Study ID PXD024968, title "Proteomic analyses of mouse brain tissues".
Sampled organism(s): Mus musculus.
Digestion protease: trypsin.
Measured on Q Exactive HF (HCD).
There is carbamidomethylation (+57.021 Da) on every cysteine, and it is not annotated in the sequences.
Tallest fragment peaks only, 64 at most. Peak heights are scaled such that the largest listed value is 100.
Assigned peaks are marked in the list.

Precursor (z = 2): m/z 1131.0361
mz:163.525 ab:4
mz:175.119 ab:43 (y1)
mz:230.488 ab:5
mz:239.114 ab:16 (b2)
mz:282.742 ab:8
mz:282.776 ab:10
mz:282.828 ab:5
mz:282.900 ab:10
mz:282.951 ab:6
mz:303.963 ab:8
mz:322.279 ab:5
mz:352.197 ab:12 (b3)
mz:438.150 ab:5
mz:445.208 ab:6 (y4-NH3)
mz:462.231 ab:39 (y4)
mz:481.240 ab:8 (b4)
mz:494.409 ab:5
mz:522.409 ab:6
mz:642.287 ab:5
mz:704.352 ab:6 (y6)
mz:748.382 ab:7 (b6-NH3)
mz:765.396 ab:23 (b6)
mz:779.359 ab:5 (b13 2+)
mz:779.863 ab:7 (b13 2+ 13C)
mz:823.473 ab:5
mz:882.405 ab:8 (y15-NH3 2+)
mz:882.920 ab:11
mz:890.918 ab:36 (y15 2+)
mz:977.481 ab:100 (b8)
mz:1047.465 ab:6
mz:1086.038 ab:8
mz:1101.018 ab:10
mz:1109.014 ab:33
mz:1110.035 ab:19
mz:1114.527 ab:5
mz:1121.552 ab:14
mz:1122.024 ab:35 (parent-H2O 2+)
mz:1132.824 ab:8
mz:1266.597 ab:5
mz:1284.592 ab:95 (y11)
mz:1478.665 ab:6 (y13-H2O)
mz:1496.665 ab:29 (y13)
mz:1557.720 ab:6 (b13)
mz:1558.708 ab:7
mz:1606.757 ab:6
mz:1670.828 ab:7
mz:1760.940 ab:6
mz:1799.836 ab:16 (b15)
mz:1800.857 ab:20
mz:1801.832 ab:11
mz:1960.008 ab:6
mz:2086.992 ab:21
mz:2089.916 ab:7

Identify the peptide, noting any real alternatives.
THIEQRPDCSSFVIESAER
How sure: almost certain, 99%

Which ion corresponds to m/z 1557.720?
m/z 1557.720: b13, the first 13 residues (THIEQRPDCSSFV), charge 1+.

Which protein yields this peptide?
Myosin-binding protein C, fast-type (Mybpc2, Q5XKE0), residues 587 to 605.